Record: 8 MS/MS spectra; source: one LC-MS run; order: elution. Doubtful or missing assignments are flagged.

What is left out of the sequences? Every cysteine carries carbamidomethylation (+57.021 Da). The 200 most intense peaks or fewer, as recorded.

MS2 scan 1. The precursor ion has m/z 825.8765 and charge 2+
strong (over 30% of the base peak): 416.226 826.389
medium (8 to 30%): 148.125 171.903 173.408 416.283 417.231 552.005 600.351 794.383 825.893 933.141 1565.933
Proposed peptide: TGM(+15.99)GPDEM(+15.99)TVAIPGSR
Certainty: 60%
Peak assignments:
  416.226 y4
  600.351 y6 +AI
  417.231 y4 13C

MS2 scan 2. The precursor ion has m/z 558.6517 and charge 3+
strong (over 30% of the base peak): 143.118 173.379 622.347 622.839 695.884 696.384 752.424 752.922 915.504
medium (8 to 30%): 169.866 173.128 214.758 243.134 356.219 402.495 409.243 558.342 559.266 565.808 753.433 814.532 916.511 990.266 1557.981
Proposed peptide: AVLFLDVVRPMSGAAK
Certainty: 90%
PTMs: none; Mass error: -0.1 ppm; Share of listed intensity explained: 49%; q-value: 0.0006
Peak assignments:
  565.808 y11(2+)
  622.347 y12(2+) +L
  695.884 y13(2+) +F
  752.424 y14(2+) +L
  143.118 a2
  696.384 y13(2+) 13C
  752.922 y14(2+) 13C

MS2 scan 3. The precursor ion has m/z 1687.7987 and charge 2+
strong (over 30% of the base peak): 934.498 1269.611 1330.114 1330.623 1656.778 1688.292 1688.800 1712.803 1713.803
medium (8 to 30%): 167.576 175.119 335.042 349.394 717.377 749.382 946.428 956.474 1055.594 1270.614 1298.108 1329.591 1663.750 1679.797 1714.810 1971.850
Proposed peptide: SLITSGASPAAVTTM(+15.99)EEPQAM(+15.99)STFNAGDAAFLR
Certainty: 60%
Peak assignments:
  175.119 y1 +R
  749.382 y7
  1269.611 y12
  1712.803 y16
  1329.591 y25(2+)
  717.377 b8
  1055.594 b12
  1270.614 y12 13C
  1713.803 y16 13C
  1714.810 y16 13C2

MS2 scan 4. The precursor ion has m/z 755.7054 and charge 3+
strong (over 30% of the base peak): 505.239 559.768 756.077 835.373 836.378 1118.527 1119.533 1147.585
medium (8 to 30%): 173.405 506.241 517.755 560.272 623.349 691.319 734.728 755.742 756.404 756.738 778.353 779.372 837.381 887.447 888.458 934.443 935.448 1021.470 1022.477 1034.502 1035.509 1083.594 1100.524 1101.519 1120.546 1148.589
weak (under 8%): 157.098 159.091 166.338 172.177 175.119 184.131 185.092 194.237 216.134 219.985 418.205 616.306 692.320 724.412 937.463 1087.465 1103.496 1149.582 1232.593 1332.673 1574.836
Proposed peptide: SKLFFTYM(+15.99)LPSVGSWSAGDR
Certainty: 99%
PTMs: oxidation on M8; Mass error: +0.3 ppm; Share of listed intensity explained: 77%; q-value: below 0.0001
Peak assignments:
  175.119 y1 +R
  418.205 y4 +AGD
  505.239 y5 +S
  691.319 y6 +W
  778.353 y7 +S
  835.373 y8 +G
  934.443 y9 +V
  1021.470 y10 +S
  1118.527 y11 +P
  559.768 y11(2+)
  616.306 y12(2+) +L
  216.134 b2 +SK
  623.349 b5 +LFF
  724.412 b6 +T
  1034.502 b8 +YM(+15.99)
  517.755 b8(2+)
  1147.585 b9 +L
  1100.524 y11-H2O
  1083.594 b9-CH4SO
  157.098 VG internal
  185.092 PS internal
  159.091 imm. W
  506.241 y5 13C
  560.272 y11(2+) 13C
  692.320 y6 13C
  836.378 y8 13C
  837.381 y8 13C2
  935.448 y9 13C
  1022.477 y10 13C
  1035.509 b8 13C
  1101.519 y11-H2O 13C
  1119.533 y11 13C
  1120.546 y11 13C2
  1148.589 b9 13C
  1149.582 b9 13C2

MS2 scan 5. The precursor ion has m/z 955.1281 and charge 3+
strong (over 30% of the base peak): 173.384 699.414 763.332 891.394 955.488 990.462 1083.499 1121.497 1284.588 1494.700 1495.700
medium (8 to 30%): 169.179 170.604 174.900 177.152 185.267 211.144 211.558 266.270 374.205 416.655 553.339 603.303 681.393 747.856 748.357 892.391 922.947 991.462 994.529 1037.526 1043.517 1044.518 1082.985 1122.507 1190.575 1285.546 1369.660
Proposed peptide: TLTGVVQPSCPASAPLYMVQCNWQR
Certainty: 90%
PTMs: only the fixed ones; Mass error: +0.3 ppm; Share of listed intensity explained: 64%; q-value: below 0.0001
Peak assignments:
  603.303 y4
  763.332 y5 +C
  891.394 y6 +Q
  990.462 y7 +V
  1121.497 y8 +M
  1284.588 y9 +Y
  1494.700 y11 +PL
  747.856 y11(2+)
  1082.985 y18(2+)
  699.414 b7
  1043.517 b10 +PSC
  1369.660 b14
  553.339 b6-H2O
  681.393 b7-H2O
  211.144 PL internal
  748.357 y11(2+) 13C
  892.391 y6 13C
  991.462 y7 13C
  1044.518 b10 13C
  1122.507 y8 13C
  1495.700 y11 13C

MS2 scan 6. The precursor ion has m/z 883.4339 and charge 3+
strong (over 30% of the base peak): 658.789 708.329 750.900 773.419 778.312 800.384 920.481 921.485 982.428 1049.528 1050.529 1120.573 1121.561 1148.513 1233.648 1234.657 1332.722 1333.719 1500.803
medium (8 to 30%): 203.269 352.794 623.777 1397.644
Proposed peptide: M(+15.99)ADVASADSVANPAVLAEFEALVEGR
Certainty: 90%
PTMs: oxidation on M1; Mass error: -0.0 ppm; Share of listed intensity explained: 70%; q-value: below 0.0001
Peak assignments:
  773.419 y7
  920.481 y8 +F
  1049.528 y9 +E
  1120.573 y10 +A
  1233.648 y11 +L
  1332.722 y12 +V
  1500.803 y14 +PA
  750.900 y14(2+)
  1148.513 b12
  1397.644 b15-H2O
  921.485 y8 13C
  1050.529 y9 13C
  1234.657 y11 13C
  1333.719 y12 13C

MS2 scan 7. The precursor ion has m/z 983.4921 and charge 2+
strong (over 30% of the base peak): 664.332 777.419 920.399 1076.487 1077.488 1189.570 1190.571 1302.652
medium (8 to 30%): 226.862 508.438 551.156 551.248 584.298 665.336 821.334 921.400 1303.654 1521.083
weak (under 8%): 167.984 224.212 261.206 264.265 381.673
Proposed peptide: (-17.03)-QPLDNLILGVVDDSEEAR
Certainty: 90%
PTMs: cyclisation to pyroglutamate on the N-terminus; Mass error: +0.3 ppm; Share of listed intensity explained: 88%; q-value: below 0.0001
Peak assignments:
  821.334 y7
  920.399 y8 +V
  1076.487 y10 +GV
  1189.570 y11 +L
  1302.652 y12 +I
  551.248 b5
  664.332 b6 +L
  777.419 b7 +I
  665.336 b6 13C
  921.400 y8 13C
  1077.488 y10 13C
  1190.571 y11 13C
  1303.654 y12 13C

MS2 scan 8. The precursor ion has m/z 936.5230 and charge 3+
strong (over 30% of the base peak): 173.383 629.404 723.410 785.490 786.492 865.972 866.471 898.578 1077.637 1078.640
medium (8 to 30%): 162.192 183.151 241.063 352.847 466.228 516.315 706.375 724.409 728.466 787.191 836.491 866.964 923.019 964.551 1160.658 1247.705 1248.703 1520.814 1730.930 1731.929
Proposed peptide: LDANPLVIQLPIGSESDFLGVIDLLR
Certainty: 90%
PTMs: none; Mass error: -0.3 ppm; Share of listed intensity explained: 76%; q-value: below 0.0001
Peak assignments:
  516.315 y4
  629.404 y5 +I
  728.466 y6 +V
  785.490 y7 +G
  898.578 y8 +L
  1160.658 y10 +DF
  1247.705 y11 +S
  1520.814 y14 +GSE
  1730.930 y16 +PI
  865.972 y16(2+)
  723.410 b7
  836.491 b8 +I
  964.551 b9 +Q
  1077.637 b10 +L
  706.375 b7-NH3
  724.409 b7 13C
  786.492 y7 13C
  866.471 y16(2+) 13C
  1078.640 b10 13C
  1248.703 y11 13C
  1731.929 y16 13C

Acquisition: organism=Ferrimicrobium acidiphilum DSM 19497. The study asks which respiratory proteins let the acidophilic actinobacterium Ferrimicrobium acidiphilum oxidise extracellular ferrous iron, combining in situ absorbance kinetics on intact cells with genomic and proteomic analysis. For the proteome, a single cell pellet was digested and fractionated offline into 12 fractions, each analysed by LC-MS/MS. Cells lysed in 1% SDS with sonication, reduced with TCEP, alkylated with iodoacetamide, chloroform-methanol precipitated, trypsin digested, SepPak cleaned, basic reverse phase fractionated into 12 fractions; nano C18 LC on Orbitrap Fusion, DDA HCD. Recorded for this sample: strain: DSM 19497; material: cells. Protease: trypsin. Run on Orbitrap Fusion, fragmented with HCD.